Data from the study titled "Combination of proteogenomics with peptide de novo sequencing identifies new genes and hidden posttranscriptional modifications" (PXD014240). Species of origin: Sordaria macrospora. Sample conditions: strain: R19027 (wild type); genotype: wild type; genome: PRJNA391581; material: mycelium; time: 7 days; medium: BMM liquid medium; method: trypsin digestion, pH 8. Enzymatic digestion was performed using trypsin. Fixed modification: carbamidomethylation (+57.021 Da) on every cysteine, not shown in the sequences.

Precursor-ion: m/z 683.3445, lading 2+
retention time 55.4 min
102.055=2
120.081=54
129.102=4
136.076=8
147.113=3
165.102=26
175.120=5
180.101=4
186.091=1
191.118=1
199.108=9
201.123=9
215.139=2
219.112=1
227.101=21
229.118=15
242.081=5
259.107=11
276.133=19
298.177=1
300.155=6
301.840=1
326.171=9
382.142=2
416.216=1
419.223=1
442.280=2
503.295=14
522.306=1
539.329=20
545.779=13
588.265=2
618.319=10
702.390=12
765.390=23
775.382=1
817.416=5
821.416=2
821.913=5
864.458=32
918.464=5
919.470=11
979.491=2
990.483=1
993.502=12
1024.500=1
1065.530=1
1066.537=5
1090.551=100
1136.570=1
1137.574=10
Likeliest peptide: FQPEVFDTNLR, probability 99%
PTMs: none
Mass error: +1.5 ppm
Cleavages seen: 7 of 10
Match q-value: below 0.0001
From protein: NADP-dependent oxidoreductase domain-containing protein (SMACR_00351, A0A8S8ZF76)
Protein positions: 230-240
Species: Sordaria macrospora
Neutral mass: 1364.674 Da
Order taken from the database: F1-Q2, T8-L10
Annotated peaks:
- 1090.551: y9
- 120.081: immonium F
- 864.458: y7
- 765.390: y6
- 227.101: internal PE
- 276.133: b2
- 229.118: internal EV
- 503.295: y4
- 545.779: y9²⁺
- 993.502: y8
- 259.107: b2-NH3
- 618.319: y5
- 199.108: internal PE-CO
- 326.171: internal PEV
- 201.123: internal EV-CO
- 175.120: y1
- 102.055: immonium E
- 588.265: internal PEVFD